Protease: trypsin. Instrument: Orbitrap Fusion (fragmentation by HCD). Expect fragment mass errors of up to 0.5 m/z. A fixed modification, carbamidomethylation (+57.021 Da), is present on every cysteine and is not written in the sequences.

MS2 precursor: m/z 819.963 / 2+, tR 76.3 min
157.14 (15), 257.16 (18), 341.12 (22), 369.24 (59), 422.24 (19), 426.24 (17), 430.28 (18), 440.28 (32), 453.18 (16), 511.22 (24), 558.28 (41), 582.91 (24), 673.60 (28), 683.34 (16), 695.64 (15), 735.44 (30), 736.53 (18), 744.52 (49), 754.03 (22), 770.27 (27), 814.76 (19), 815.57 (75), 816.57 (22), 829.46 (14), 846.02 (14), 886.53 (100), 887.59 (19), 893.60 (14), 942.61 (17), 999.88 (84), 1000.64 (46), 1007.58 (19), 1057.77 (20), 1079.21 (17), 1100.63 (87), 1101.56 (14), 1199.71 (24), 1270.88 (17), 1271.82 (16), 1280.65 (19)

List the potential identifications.
1. GLPTAVTLAAADGALAAR (prob. 0.99)

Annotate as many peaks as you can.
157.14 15 y1-H2O
257.16 18 unassigned
341.12 22 unassigned
369.24 59 b4
422.24 19 b5-H2O
426.24 17 unassigned
430.28 18 y4
440.28 32 b5
453.18 16 unassigned
511.22 24 unassigned
558.28 41 y6
582.91 24 unassigned
673.60 28 y7
683.34 16 unassigned
695.64 15 unassigned
735.44 30 unassigned
736.53 18 unassigned
744.52 49 y8
754.03 22 unassigned
770.27 27 unassigned
814.76 19 unassigned
815.57 75 y9
816.57 22 y9 M+1
829.46 14 unassigned
846.02 14 unassigned
886.53 100 y10
887.59 19 y10 M+1
893.60 14 unassigned
942.61 17 unassigned
999.88 84 unassigned
1000.64 46 unassigned
1007.58 19 unassigned
1057.77 20 unassigned
1079.21 17 unassigned
1100.63 87 y12
1101.56 14 y12 M+1
1199.71 24 y13
1270.88 17 y14
1271.82 16 y14 M+1
1280.65 19 unassigned